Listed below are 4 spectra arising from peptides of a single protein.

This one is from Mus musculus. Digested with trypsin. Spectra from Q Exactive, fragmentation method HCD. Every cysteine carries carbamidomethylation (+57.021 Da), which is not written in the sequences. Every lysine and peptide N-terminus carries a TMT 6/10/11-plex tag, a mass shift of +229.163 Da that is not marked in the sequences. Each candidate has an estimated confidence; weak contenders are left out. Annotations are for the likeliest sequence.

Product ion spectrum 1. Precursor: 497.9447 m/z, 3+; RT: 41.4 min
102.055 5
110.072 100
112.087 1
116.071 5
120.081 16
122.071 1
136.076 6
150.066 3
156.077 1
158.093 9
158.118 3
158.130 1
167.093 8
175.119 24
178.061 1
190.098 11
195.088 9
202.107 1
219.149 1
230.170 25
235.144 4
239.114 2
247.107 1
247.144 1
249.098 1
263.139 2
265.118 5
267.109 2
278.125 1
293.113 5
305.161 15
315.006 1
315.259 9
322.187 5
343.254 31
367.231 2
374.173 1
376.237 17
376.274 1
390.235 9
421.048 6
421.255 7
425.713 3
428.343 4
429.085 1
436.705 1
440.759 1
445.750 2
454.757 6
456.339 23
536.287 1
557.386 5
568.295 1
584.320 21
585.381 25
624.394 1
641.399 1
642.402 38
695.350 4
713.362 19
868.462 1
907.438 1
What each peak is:
- immonium E, 102.06
- immonium H, 110.07
- immonium R-NH3, 112.09
- immonium F, 120.08
- immonium Y, 136.08
- y1-NH3, 158.09
- int. GH-CO, 167.09
- y1, 175.12
- int. GH, 195.09
- int. VF-CO, 219.15
- tag ion, 230.17
- int. YV-CO, 235.14
- int. HE-CO, 239.11
- int. VF, 247.14
- int. HE-H2O, 249.10
- int. YV, 263.14
- int. EY-CO, 265.12
- int. HE, 267.11
- int. EY, 293.11
- y2-NH3, 305.16
- a1, 315.26
- y2, 322.19
- b1, 343.25
- b5^2+, 390.24
- y3, 421.26
- y6^2+, 425.71
- a2, 428.34
- b6-H2O^2+, 445.75
- b6^2+, 454.76
- b2, 456.34
- b7^2+, 536.29
- a3, 557.39
- y4, 584.32
- b3, 585.38
- b4-H2O, 624.39
- b4, 642.40
- y5-H2O, 695.35
- y5, 713.36
- y7, 907.44
Best match: LLEGHEYVFR
Assignment confidence: 0.99
Not ruled out: none found

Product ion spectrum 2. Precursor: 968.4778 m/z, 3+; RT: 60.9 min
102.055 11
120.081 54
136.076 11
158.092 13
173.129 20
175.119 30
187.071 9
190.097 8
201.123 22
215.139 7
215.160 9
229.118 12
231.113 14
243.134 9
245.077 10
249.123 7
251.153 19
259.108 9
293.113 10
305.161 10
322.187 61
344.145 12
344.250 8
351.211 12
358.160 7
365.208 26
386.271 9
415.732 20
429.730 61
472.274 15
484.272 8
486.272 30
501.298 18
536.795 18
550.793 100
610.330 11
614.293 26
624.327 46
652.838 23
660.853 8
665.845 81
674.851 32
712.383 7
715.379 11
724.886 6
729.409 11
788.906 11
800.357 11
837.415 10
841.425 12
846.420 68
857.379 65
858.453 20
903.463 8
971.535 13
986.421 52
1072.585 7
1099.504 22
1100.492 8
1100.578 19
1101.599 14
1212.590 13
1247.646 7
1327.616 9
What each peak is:
- immonium E, 102.06
- immonium F, 120.08
- immonium Y, 136.08
- y1-NH3, 158.09
- int. TV-CO, 173.13
- y1, 175.12
- int. EG, 187.07
- int. TV, 201.12
- int. EL-CO, 215.14
- int. VE, 229.12
- int. FT-H2O, 231.11
- int. EL, 243.13
- int. ED, 245.08
- int. FT, 249.12
- b2^2+, 251.15
- int. EY, 293.11
- y2-NH3, 305.16
- y2, 322.19
- int. DVE, 344.15
- int. VEE, 358.16
- b4^2+, 365.21
- b1, 386.27
- b5^2+, 429.73
- b2-NH3, 484.27
- b6^2+, 486.27
- b2, 501.30
- b7^2+, 550.79
- y4, 614.29
- b8^2+, 624.33
- b9-H2O^2+, 665.85
- b9^2+, 674.85
- b4-NH3, 712.38
- b10-H2O^2+, 715.38
- b4, 729.41
- b11^2+, 788.91
- y6, 800.36
- b12-H2O^2+, 837.42
- b5-NH3, 841.43
- b12^2+, 846.42
- y7, 857.38
- b5, 858.45
- b6, 971.54
- y8, 986.42
- a7, 1072.59
- y9, 1099.50
- b7, 1100.58
- y10, 1212.59
- b8, 1247.65
- y11, 1327.62
Best match: RDVEELEFTVEDLIEGGEYEFR
Assignment confidence: 0.99
Not ruled out: none found

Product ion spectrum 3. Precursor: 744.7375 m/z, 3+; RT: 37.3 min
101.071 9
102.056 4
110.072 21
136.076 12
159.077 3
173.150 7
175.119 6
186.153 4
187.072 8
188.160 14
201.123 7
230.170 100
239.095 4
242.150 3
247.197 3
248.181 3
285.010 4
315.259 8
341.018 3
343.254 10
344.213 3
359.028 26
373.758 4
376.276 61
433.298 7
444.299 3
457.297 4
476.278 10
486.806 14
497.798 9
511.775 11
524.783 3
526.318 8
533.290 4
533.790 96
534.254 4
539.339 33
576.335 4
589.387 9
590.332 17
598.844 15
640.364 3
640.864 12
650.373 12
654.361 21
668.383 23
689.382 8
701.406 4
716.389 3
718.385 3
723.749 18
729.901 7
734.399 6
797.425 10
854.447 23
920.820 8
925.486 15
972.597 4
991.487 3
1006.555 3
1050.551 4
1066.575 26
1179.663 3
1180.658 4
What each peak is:
- immonium Q, 101.07
- immonium E, 102.06
- immonium Y, 136.08
- int. GE-CO, 159.08
- int. GE, 187.07
- int. TV, 201.12
- tag ion, 230.17
- int. LQ, 242.15
- y1, 376.28
- b6^2+, 476.28
- b7-H2O^2+, 524.78
- b7^2+, 533.79
- y2, 539.34
- b8^2+, 590.33
- y3-H2O, 650.37
- b9^2+, 654.36
- y3, 668.38
- b11^2+, 718.39
- b4-NH3, 734.40
- y4, 797.43
- y5, 854.45
- y6, 925.49
- b7, 1066.58
- b8, 1179.66
- b8 isotope, 1180.66
Best match: TRYTVTDLQAGEEYK
Assignment confidence: 0.99
Not ruled out: none found

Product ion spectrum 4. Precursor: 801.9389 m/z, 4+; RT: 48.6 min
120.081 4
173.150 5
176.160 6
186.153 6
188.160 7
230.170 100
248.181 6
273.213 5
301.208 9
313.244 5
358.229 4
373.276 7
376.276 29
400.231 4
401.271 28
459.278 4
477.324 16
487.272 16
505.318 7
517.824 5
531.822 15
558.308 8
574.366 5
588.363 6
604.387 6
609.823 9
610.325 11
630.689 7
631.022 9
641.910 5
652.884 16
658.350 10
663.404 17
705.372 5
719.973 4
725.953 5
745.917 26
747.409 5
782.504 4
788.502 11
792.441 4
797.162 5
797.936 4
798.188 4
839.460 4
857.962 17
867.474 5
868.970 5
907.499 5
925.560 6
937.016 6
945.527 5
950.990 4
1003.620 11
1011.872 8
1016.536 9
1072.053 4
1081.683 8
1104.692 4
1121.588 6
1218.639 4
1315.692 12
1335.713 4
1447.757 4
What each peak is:
- immonium F, 120.08
- tag ion, 230.17
- a1, 273.21
- b1, 301.21
- b2, 358.23
- y1, 376.28
- int. VSGR, 400.23
- a3, 459.28
- y2, 477.32
- b3, 487.27
- b6^2+, 531.82
- b4, 558.31
- b7^2+, 588.36
- y8^2+, 609.82
- y8^2+ isotope, 610.33
- b14^3+, 630.69
- b14^3+ isotope, 631.02
- b8^2+, 652.88
- y9^2+, 658.35
- y3, 663.40
- b5, 705.37
- b10^2+, 745.92
- y4, 792.44
- y13^2+, 857.96
- b13^2+, 867.47
- b14-NH3^2+, 937.02
- b14^2+, 945.53
- y15^2+, 950.99
- y17^2+, 1072.05
- y7, 1121.59
- y8, 1218.64
- y9, 1315.69
Best match: AGEAFKLEADVSGRPPPTMEWTK
Assignment confidence: 0.99
Not ruled out: none found

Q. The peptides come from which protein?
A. Titin (Ttn, A2ASS6).